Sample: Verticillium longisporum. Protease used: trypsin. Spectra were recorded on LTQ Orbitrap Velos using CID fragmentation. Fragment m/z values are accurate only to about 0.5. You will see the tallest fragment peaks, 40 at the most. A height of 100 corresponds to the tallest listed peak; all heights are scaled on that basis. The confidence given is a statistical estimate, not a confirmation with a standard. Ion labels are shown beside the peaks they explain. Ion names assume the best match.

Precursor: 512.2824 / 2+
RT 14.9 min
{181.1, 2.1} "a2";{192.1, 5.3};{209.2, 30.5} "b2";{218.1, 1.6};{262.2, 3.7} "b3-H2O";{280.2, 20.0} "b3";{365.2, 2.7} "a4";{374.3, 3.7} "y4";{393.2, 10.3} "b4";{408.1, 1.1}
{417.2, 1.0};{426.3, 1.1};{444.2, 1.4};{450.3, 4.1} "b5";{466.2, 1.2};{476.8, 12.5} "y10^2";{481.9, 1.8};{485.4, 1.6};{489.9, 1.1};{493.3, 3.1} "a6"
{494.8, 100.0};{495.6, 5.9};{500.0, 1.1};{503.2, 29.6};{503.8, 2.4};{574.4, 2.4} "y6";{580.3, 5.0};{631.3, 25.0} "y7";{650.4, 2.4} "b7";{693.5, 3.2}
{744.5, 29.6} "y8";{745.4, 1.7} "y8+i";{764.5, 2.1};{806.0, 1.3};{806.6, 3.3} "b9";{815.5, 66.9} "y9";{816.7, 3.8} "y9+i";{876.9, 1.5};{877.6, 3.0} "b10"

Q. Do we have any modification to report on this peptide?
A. Nope.

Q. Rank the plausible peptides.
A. AHAIGAEGVAK
Certainty: 99%

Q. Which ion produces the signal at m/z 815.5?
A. The peak at m/z 815.5 is the ion y9, which here means the last 9 residues (AIGAEGVAK), charge 1+.

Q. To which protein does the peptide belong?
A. beta-glucosidase (BN1723_012456, A0A0G4LJ67), residues 137 to 147 (not unique: other genes encoding it, 4).

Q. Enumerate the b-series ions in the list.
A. b2, b3, b4, b5, b7, b9 and b10.

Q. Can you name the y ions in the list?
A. y4, y6, y7, y8, y9 and y10.